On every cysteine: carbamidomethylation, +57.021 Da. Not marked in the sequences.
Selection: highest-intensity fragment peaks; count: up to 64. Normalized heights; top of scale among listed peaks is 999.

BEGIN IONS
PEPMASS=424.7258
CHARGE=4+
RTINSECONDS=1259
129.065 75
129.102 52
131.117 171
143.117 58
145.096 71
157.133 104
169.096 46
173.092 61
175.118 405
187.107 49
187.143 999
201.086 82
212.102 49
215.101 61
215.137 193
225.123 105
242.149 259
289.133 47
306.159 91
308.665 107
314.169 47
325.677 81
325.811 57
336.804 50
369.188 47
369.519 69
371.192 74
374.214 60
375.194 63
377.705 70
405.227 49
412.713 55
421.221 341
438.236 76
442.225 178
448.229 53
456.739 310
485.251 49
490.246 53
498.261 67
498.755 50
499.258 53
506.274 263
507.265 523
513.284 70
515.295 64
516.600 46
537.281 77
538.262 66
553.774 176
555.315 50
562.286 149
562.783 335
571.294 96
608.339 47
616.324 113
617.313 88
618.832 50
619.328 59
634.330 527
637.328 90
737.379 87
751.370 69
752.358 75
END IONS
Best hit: LQEALQTASSHAQRR
How sure: 99%
Competing matches: nothing close
Formula: C69H118N26O24
Monoisotopic mass: 1694.8812 Da
Precursor error: -4.2 ppm
Explained intensity: 47%
Bond coverage: 9 of 14
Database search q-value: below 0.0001
Protein match: Chaperone protein ClpB (clpB, A0A0K2GCG7)
Position in protein: 10-24
Order not fixed by the main ion series: L1-Q2, S10-R14
Marked peaks:
| m/z | ion |
|---|---|
| 175.118 | y1 |
| 377.705 | y6²⁺ |
| 421.221 | y7²⁺ |
| 456.739 | y8²⁺ |
| 507.265 | y9²⁺ |
| 571.294 | y10²⁺ |
| 242.149 | b2 |
| 371.192 | b3 |
| 442.225 | b4 |
| 555.315 | b5 |
| 513.284 | y4-NH3 |
| 325.677 | y5-NH3²⁺ |
| 737.379 | y6-NH3 |
| 369.188 | y6-NH3²⁺ |
| 412.713 | y7-NH3²⁺ |
| 448.229 | y8-NH3²⁺ |
| 498.261 | y9-H2O²⁺ |
| 498.755 | y9-NH3²⁺ |
| 562.286 | y10-H2O²⁺ |
| 562.783 | y10-NH3²⁺ |
| 618.832 | y11-H2O²⁺ |
| 619.328 | y11-NH3²⁺ |
| 225.123 | b2-NH3 |
| 145.096 | int. TA-CO |
| 173.092 | int. TA |
| 201.086 | int. EA |
| 314.169 | int. EAL |
| 499.258 | y9-NH3²⁺ 13C |

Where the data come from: The analysed material came from Nitrospira moscoviensis. Experimental condition: run type: fraction series; strain: M-1; genome: NZ_CP011801.1; material: cells; medium: NOB mineral salts medium with nitrite; setting: membrane bioreactor, steady state; extract: soluble protein fraction, high pH reversed-phase fractionated; fraction: high pH fraction 8. The protein sample was treated with trypsin for digestion. MS/MS acquired on Q Exactive.